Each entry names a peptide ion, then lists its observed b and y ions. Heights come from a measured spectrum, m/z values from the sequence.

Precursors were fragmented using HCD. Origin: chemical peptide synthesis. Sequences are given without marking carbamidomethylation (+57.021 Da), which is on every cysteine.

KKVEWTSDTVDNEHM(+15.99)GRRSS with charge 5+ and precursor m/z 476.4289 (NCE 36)
• 106.050 : 4.0 (y(1))
• 129.102 : 25.0 (b(2)²⁺)
• 257.197 : 4.0 (b(2))
• 281.656 : 2.0 (y(5)²⁺)
• 282.805 : 1.0 (y(7)³⁺)
• 336.197 : 3.0 (b(5)²⁺)
• 349.183 : 2.0 (y(3))
• 355.174 : 2.0 (y(6)²⁺)
• 356.266 : 4.0 (b(3))
• 363.833 : 4.0 (y(9)³⁺)
• 386.721 : 4.0 (b(6)²⁺)
• 392.208 : 6.0 (b(10)³⁺)
• 402.176 : 6.0 (y(10)³⁺)
• 423.704 : 23.0 (y(7)²⁺)
• 430.237 : 1.0 (b(7)²⁺)
• 435.198 : 6.0 (y(11)³⁺)
• 468.881 : 5.0 (y(12)³⁺)
• 485.308 : 6.0 (b(4))
• 487.751 : 16.0 (b(8)²⁺)
• 488.225 : 14.0 (y(8)²⁺)
• 507.223 : 4.0 (y(13)³⁺)
• 536.234 : 5.0 (y(14)³⁺)
• 538.275 : 9.0 (b(9)²⁺)
• 545.246 : 43.0 (y(9)²⁺)
• 557.265 : 2.0 (b(14)³⁺)
• 602.760 : 100.0 (y(10)²⁺)
• 645.322 : 1.0 (b(11)²⁺)
• 652.294 : 32.0 (y(11)²⁺)
• 702.818 : 24.0 (y(12)²⁺)
• 760.331 : 12.0 (y(13)²⁺)
• 803.847 : 5.0 (y(14)²⁺)
• 974.494 : 2.0 (b(8))

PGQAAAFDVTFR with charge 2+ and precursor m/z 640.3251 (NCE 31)
• 155.081 : 19.0 (b(2))
• 175.119 : 42.0 (y(1))
• 283.140 : 97.0 (b(3))
• 322.187 : 4.0 (y(2))
• 354.177 : 36.0 (b(4))
• 423.235 : 11.0 (y(3))
• 425.214 : 16.0 (b(5))
• 496.251 : 6.0 (b(6))
• 522.303 : 39.0 (y(4))
• 637.330 : 23.0 (y(5))
• 758.347 : 5.0 (b(8))
• 784.399 : 59.0 (y(6))
• 855.436 : 89.0 (y(7))
• 926.473 : 100.0 (y(8))
• 997.510 : 84.0 (y(9))
• 1105.531 : 3.0 (b(11))
• 1125.569 : 11.0 (y(10))
• 1182.590 : 50.0 (y(11))

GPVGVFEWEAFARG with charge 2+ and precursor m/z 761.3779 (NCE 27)
• 155.081 : 40.0 (b(2))
• 232.140 : 3.0 (y(2))
• 254.150 : 22.0 (b(3))
• 303.178 : 8.0 (y(3))
• 311.171 : 23.0 (b(4))
• 410.240 : 38.0 (b(5))
• 450.246 : 10.0 (y(4))
• 521.283 : 19.0 (y(5))
• 557.308 : 10.0 (b(6))
• 650.326 : 18.0 (y(6))
• 684.341 : 1.0 (y(12)²⁺)
• 686.351 : 8.0 (b(7))
• 723.862 : 8.0 (b(13)²⁺)
• 732.867 : 7.0 (y(13)²⁺)
• 836.405 : 36.0 (y(7))
• 872.430 : 3.0 (b(8))
• 965.448 : 34.0 (y(8))
• 1001.473 : 2.0 (b(9))
• 1072.510 : 2.0 (b(10))
• 1112.516 : 100.0 (y(9))
• 1211.584 : 16.0 (y(10))
• 1268.606 : 53.0 (y(11))
• 1367.674 : 11.0 (y(12))

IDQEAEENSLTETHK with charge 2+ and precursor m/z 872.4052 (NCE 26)
• 147.113 : 8.0 (y(1))
• 229.118 : 17.0 (b(2))
• 284.172 : 18.0 (y(2))
• 357.177 : 51.0 (b(3))
• 385.219 : 34.0 (y(3))
• 486.219 : 35.0 (b(4))
• 514.262 : 30.0 (y(4))
• 557.257 : 24.0 (b(5))
• 615.310 : 46.0 (y(5))
• 629.799 : 10.0 (y(11)²⁺)
• 686.299 : 24.0 (b(6))
• 694.320 : 14.0 (y(12)²⁺)
• 728.394 : 16.0 (y(6))
• 758.350 : 70.0 (y(13)²⁺)
• 815.863 : 50.0 (y(14)²⁺)
• 929.469 : 57.0 (y(8))
• 1058.511 : 88.0 (y(9))
• 1129.501 : 9.0 (b(10))
• 1187.554 : 100.0 (y(10))
• 1258.591 : 85.0 (y(11))
• 1387.634 : 43.0 (y(12))
• 1515.692 : 8.0 (y(13))

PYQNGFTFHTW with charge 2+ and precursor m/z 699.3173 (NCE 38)
• 205.097 : 92.7 (y(1))
• 261.123 : 100.0 (b(2))
• 306.145 : 100.0 (y(2))
• 389.182 : 53.7 (b(3))
• 443.204 : 80.5 (y(3))
• 503.225 : 12.2 (b(4))
• 560.246 : 9.8 (b(5))
• 590.272 : 25.6 (y(4))
• 691.320 : 34.2 (y(5))
• 707.315 : 7.3 (b(6))
• 808.362 : 6.1 (b(7))
• 838.388 : 3.7 (y(6))
• 895.410 : 12.2 (y(7))
• 955.431 : 4.9 (b(8))
• 1009.453 : 14.6 (y(8))
• 1137.511 : 3.7 (y(9))
• 1300.575 : 8.5 (y(10))

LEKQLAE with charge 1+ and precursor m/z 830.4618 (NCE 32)
• 219.098 : 11.0 (y(2))
• 371.229 : 21.0 (b(3))
• 460.240 : 17.0 (y(4))
• 499.287 : 100.0 (b(4))
• 588.335 : 44.0 (y(5))
• 612.372 : 48.0 (b(5))
• 683.409 : 37.0 (b(6))

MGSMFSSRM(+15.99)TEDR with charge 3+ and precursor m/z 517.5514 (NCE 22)
• 175.119 : 3.0 (y(1))
• 189.069 : 9.0 (b(2))
• 276.101 : 6.0 (b(3))
• 290.146 : 2.0 (y(2))
• 455.706 : 2.0 (y(7)²⁺)
• 499.222 : 15.0 (y(8)²⁺)
• 572.756 : 26.0 (y(9)²⁺)
• 638.276 : 14.0 (y(10)²⁺)
• 681.792 : 38.0 (y(11)²⁺)
• 710.303 : 100.0 (y(12)²⁺)

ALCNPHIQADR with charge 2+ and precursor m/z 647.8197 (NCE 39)
• 175.119 : 59.0 (y(1))
• 185.128 : 21.0 (b(2))
• 290.146 : 15.0 (y(2))
• 345.159 : 15.0 (b(3))
• 361.183 : 15.0 (y(3))
• 370.196 : 31.0 (y(6)²⁺)
• 418.722 : 24.0 (y(7)²⁺)
• 459.202 : 2.0 (b(4))
• 475.744 : 1.0 (y(8)²⁺)
• 489.242 : 42.0 (y(4))
• 555.759 : 4.0 (y(9)²⁺)
• 556.255 : 2.0 (b(5))
• 602.326 : 69.0 (y(5))
• 612.301 : 5.0 (y(10)²⁺)
• 693.314 : 4.0 (b(6))
• 739.385 : 31.0 (y(6))
• 836.437 : 100.0 (y(7))
• 934.456 : 2.0 (b(8))
• 950.480 : 25.0 (y(8))
• 1110.511 : 19.0 (y(9))

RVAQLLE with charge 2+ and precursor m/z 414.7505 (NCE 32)
• 148.060 : 37.0 (y(1))
• 228.140 : 7.0 (b(4)²⁺)
• 256.177 : 3.0 (b(2))
• 261.145 : 12.0 (y(2))
• 327.214 : 8.0 (b(3))
• 455.272 : 76.0 (b(4))
• 568.357 : 100.0 (b(5))
• 681.441 : 20.0 (b(6))

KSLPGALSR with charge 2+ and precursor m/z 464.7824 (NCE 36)
• 175.119 : 7.0 (y(1))
• 216.134 : 4.0 (b(2))
• 262.151 : 2.0 (y(2))
• 300.677 : 11.0 (y(6)²⁺)
• 329.218 : 5.0 (b(3))
• 375.235 : 1.0 (y(3))
• 446.272 : 2.0 (y(4))
• 503.294 : 12.0 (y(5))
• 600.346 : 100.0 (y(6))
• 713.430 : 15.0 (y(7))
• 800.462 : 35.0 (y(8))

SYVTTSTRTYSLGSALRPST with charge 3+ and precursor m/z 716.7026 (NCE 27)
• 120.066 : 3.0 (y(1))
• 251.103 : 52.0 (b(2))
• 304.150 : 6.0 (y(3))
• 350.171 : 13.0 (b(3))
• 451.219 : 3.0 (b(4))
• 460.251 : 5.0 (y(4))
• 573.336 : 13.0 (y(5))
• 624.299 : 2.0 (b(11)²⁺)
• 639.298 : 4.0 (b(6))
• 644.373 : 7.0 (y(6))
• 704.881 : 3.0 (y(13)²⁺)
• 731.405 : 12.0 (y(7))
• 755.405 : 7.0 (y(14)²⁺)
• 788.426 : 32.0 (y(8))
• 798.921 : 22.0 (y(15)²⁺)
• 849.444 : 37.0 (y(16)²⁺)
• 896.447 : 1.0 (b(8))
• 899.968 : 100.0 (y(17)²⁺)
• 901.510 : 5.0 (y(9))
• 922.979 : 13.0 (b(17)²⁺)
• 949.503 : 58.0 (y(18)²⁺)
• 988.542 : 6.0 (y(10))
• 997.495 : 4.0 (b(9))
• 1160.558 : 3.0 (b(10))
• 1247.590 : 5.0 (b(11))